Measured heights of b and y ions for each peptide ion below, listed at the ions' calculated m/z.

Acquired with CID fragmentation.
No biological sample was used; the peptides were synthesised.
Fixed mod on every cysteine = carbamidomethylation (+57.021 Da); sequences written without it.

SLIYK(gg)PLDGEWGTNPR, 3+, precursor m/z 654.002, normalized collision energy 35
201.1234,800 b2
272.1717,400 y2
314.2074,1100 b3
365.6852,700 y6^2
386.2146,400 y3
458.7172,200 y8^2
477.2708,600 b4
487.2623,500 y4
516.2307,300 y9^2
544.2838,2000 y5
551.3006,200 b9^2
615.8219,800 b10^2
621.2991,3101 y11^2
708.8615,400 b11^2
719.4086,1801 b5
730.3631,1200 y6
737.3723,200 b12^2
742.3680,2400 y12^2
787.8961,100 b13^2
816.4614,200 b6
823.8997,6201 y13^2
844.9175,600 b14^2
859.4057,100 y7
880.4418,10000 y14^2
916.4272,300 y8
1031.4541,100 y9
1044.5724,100 b8
1230.6365,300 b10
1241.5909,200 y11

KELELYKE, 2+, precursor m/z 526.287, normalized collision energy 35
258.1448,900 b2
276.1554,2500 y2
276.6550,500 y4^2
371.2289,1300 b3
388.7131,200 b6^2
397.7184,200 y6^2
439.2187,2800 y3
452.7606,1200 b7^2
462.2397,3000 y7^2
500.2715,1500 b4
552.3028,2100 y4
613.3555,2300 b5
681.3454,2600 y5
776.4189,10000 b6
794.4294,4800 y6
904.5139,3301 b7
923.4720,6099 y7

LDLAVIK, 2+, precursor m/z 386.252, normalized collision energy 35
147.1128,600 y1
229.1183,4199 b2
260.1969,600 y2
342.2024,500 b3
359.2653,900 y3
413.2395,200 b4
430.3024,1899 y4
512.3079,500 b5
543.3865,10000 y5
625.3920,400 b6
658.4134,3501 y6

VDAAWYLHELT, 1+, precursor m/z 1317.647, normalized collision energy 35
499.2511,600 y4
543.2562,200 b5
612.3351,300 y5
706.3195,200 b6
775.3985,400 y6
819.4036,500 b7
956.4625,2800 b8
961.4778,400 y7
1032.5149,100 y8
1085.5051,7998 b9
1103.5520,1600 y9
1198.5891,10000 b10

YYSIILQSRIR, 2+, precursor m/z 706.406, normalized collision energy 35
288.2030,2964 y2
327.1339,7778 b2
386.7430,4075 y6^2
414.1660,8149 b3
443.2851,2964 y7^2
444.3041,2222 y3
499.8271,1482 y8^2
527.2500,2593 b4
531.3362,4443 y4
543.3431,8887 y9^2
562.8086,741 b9^2
624.8748,4443 y10^2
640.3341,2593 b5
659.3947,5557 y5
753.4182,370 b6
772.4788,8887 y6
881.4767,741 b7
885.5629,6294 y7
998.6469,1482 y8
1085.6790,3333 y9
1124.6099,9258 b9
1237.6940,10000 b10
1248.7423,370 y10

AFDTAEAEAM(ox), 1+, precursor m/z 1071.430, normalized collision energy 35
435.1874,200 b4
437.1701,700 y4
506.2245,300 b5
566.2126,700 y5
635.2672,1400 b6
637.2498,400 y6
706.3043,3201 b7
738.2974,400 y7
835.3469,9399 b8
853.3244,500 y8
906.3840,10000 b9

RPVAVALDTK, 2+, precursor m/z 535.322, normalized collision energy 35
248.1605,3301 y2
363.1874,300 y3
411.7452,100 b8^2
424.2667,200 b4
462.2691,200 b9^2
476.2715,200 y4
523.3351,500 b5
547.3086,200 y5
594.3722,600 b6
707.4563,1000 b7
822.4832,10000 b8
913.5353,600 y9
923.5309,1000 b9

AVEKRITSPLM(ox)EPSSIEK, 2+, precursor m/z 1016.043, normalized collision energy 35
389.2395,341 y3
476.2715,795 y4
563.3035,227 y5
584.3515,1136 b5
660.3563,9434 y6
686.3687,454 b12^2
697.4355,1136 b6
734.8951,341 b13^2
778.4111,341 b14^2
789.3989,1818 y7
798.4832,2273 b7
802.4216,1364 y14^2
821.9271,568 b15^2
866.4691,10000 y15^2
878.4691,2386 b16^2
885.5153,2500 b8
930.9904,1932 y16^2
936.4343,1364 y8
942.9904,7158 b17^2
980.5246,568 y17^2
1049.5183,341 y9
1095.6521,2386 b10
1146.5710,4204 y10
1233.6031,2273 y11
1242.6875,1932 b11
1334.6508,1023 y12
1371.7301,7729 b12
1447.7349,795 y13
1555.8148,341 b14
1603.8359,341 y14
1642.8469,227 b15
1755.9309,568 b16

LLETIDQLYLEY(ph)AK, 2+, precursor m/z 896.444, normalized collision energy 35
356.2180,500 b3
457.2657,600 b4
461.1796,2500 y3
554.2598,300 y8^2
570.3497,800 b5
590.2222,2300 y4
611.7732,200 y9^2
668.3152,200 y10^2
685.3767,1000 b6
703.3062,4299 y5
718.8391,300 y11^2
783.3604,1801 y12^2
813.4352,900 b7
839.9024,500 y13^2
866.3696,5298 y6
926.5193,1000 b8
979.4536,3201 y7
1089.5826,1899 b9
1107.5122,600 y8
1202.6667,1100 b10
1222.5392,10000 y9
1331.7094,1200 b11
1335.6232,1600 y10
1436.6709,2700 y11
1565.7135,500 y12
1574.7390,600 b12
1645.7761,300 b13

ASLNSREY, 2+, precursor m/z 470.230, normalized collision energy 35
159.0764,1398 b2
182.0812,2258 y1
272.1605,430 b3
311.1237,645 y2
315.1719,323 b6^2
379.6932,1613 b7^2
386.2034,1936 b4
391.1956,9893 y6^2
434.7116,2043 y7^2
554.2569,5054 y4
629.3365,2151 b6
668.2998,10000 y5
758.3792,4302 b7
781.3839,4517 y6
868.4159,538 y7

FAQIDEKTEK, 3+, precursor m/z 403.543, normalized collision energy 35
147.1128,200 y1
219.1128,1000 b2
375.1874,100 y6^2
467.2375,200 b8^2
495.7588,10000 y8^2
531.2773,6299 y9^2